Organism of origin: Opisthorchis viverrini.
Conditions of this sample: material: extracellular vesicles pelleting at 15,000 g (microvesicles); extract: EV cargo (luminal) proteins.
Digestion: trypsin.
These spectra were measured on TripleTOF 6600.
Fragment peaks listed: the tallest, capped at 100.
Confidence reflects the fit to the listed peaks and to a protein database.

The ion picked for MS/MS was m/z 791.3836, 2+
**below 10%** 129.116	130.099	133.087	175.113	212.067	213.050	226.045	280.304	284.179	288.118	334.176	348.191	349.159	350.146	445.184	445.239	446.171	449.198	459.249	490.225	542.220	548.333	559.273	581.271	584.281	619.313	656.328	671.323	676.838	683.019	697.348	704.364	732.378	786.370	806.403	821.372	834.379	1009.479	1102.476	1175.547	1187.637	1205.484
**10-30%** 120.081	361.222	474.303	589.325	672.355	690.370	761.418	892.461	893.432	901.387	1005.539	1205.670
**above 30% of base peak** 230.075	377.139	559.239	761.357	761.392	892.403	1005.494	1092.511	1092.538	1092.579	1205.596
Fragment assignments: {"y3": 361.222, "y4": 474.303, "y5": 589.325, "y6": 704.364, "y7": 761.392, "y8": 892.403, "y9": 1005.494, "y10": 1092.538, "y11": 1205.596, "y12^2": 676.838, "b2": 230.075, "b3": 377.139, "b4": 490.225, "b7": 821.372, "b2-18": 212.067, "b2-17": 213.050, "b5-18": 559.239, "int. FLS": 348.191, "Imm-F": 120.081}
Peptide: DNFLSLMGDDLSVR (secure, 99%)
Chemical formula: C67H108N18O24S | Calculated mass: 1580.7505 Da | Precursor mass error: +1.4 ppm | Intensity explained: 49% | Bond coverage: 10 of 13 | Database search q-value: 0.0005 | Observed mass: 1580.753 Da